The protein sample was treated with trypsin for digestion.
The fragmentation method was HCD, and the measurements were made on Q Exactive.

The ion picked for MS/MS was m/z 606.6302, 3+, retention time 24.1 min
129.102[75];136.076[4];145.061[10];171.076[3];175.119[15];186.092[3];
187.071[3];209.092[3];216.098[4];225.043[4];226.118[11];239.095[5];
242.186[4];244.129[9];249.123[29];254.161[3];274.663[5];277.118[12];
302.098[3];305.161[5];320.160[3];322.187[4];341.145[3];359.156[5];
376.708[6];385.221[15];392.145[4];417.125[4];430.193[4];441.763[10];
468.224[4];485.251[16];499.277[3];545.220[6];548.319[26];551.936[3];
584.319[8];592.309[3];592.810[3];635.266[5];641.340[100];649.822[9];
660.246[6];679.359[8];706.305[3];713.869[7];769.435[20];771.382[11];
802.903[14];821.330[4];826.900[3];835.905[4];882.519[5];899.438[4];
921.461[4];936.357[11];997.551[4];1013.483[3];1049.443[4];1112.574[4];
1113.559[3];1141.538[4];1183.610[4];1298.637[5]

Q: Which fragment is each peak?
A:
136.076: imm(Y)
175.119: y1
187.071: int(DA)
242.186: int(LK)
244.129: int(DK)
249.123: a2
277.118: b2
302.098: int(DAD)
305.161: y2-NH3
320.160: int(GVY)
322.187: y2
359.156: int(DKD)
376.708: y6-NH3²⁺
385.221: y6²⁺
392.145: b3
417.125: int(DADD)
430.193: int(DKDA)
441.763: y7²⁺
468.224: y3-NH3
485.251: y3
499.277: y8²⁺
584.319: y4
592.309: y10²⁺
592.810: y10²⁺ 13C
635.266: b5
641.340: y5
649.822: y11²⁺
706.305: b6
713.869: y12²⁺
769.435: y6
771.382: y13²⁺
821.330: b7
826.900: y14-H2O²⁺
835.905: y14²⁺
882.519: y7
936.357: b8
997.551: y8
1049.443: b9
1112.574: y9
1183.610: y10
1298.637: y11

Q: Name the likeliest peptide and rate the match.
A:
  FEDKDADDLKGVYFR (prob. 99%)
Probably co-isolated: SGAPRPGFEGGQMPLYR/3 at m/z 607.30, with b2 145.061, b3 216.098, y4 548.319, y5 679.359, b9 899.438, y8 921.461, b11 1013.483, b12 1141.538